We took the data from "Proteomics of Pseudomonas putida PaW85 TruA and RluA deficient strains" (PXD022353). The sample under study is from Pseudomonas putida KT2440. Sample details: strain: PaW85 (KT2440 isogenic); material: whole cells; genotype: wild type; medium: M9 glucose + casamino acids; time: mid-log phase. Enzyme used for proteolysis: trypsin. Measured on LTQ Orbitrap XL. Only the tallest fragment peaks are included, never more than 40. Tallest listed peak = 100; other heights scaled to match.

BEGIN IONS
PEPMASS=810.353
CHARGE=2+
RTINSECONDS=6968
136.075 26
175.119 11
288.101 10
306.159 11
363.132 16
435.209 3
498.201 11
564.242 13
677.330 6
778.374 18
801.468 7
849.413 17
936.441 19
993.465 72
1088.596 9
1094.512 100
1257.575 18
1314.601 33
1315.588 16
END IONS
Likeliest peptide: SSMGYTGSATIEEMR
Certainty: 0.99
Explained intensity: 89% | Bond coverage: 11 of 14 | From protein: Inosine-5'-monophosphate dehydrogenase (guaB, Q88P22) | Position in protein: 442-456 | Taxon: Pseudomonas putida | Order not shown by the fragments: S1-M3
Peak annotations: 136.075 -> immonium Y | 175.119 -> y1 | 288.101 -> b3-H2O | 306.159 -> y2 | 363.132 -> b4 | 564.242 -> y4 | 677.330 -> y5 | 778.374 -> y6 | 849.413 -> y7 | 936.441 -> y8 | 993.465 -> y9 | 1094.512 -> y10 | 1257.575 -> y11 | 1314.601 -> y12